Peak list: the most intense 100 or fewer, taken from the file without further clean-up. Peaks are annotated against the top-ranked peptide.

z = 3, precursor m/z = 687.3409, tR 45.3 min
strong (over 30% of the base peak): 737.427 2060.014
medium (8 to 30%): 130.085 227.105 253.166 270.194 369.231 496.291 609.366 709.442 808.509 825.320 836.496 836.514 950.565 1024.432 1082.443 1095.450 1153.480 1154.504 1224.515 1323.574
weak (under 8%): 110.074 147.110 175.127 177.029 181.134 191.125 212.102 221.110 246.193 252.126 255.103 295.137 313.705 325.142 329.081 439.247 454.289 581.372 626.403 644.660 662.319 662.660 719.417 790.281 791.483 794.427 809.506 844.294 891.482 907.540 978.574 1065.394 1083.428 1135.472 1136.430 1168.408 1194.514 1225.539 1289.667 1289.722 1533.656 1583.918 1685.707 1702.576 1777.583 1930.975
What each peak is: 1082.443 y6; 1153.480 y7 +A; 1224.515 y8 +A; 1323.574 y9 +V; 270.194 b2 +LR; 496.291 b4 +PE; 609.366 b5 +I; 737.427 b6 +Q; 836.496 b7 +V; 907.540 b8 +A; 978.574 b9 +A; 130.085 y1-NH3; 1065.394 y6-NH3; 1136.430 y7-NH3; 253.166 b2-NH3; 719.417 b6-H2O; 808.509 a7; 2060.014 precursor; 227.105 internal PE; 809.506 a7 isotope
Call: LRPEIQVAAQNC[Glutathione]WVK [85%]
Mods: glutathionylation on C12
Chemical formula: C88H142N26O27S2
Theoretical neutral mass: 2058.9979 Da
Precursor error: +1.4 ppm
Matched intensity: 63%
Measured neutral mass: 2059.001 Da
Order taken from the database: L1-R2, P3-E4, Q10-K15

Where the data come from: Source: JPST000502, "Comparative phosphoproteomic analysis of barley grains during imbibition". Experimental condition: organism: Hordeum vulgare; strain: Golden Promise; material: embryo; extract: phosphopeptide enrichment (HAMMOC, titania). Proteins were cut into peptides with trypsin. Tandem mass spectra were obtained on TripleTOF 5600.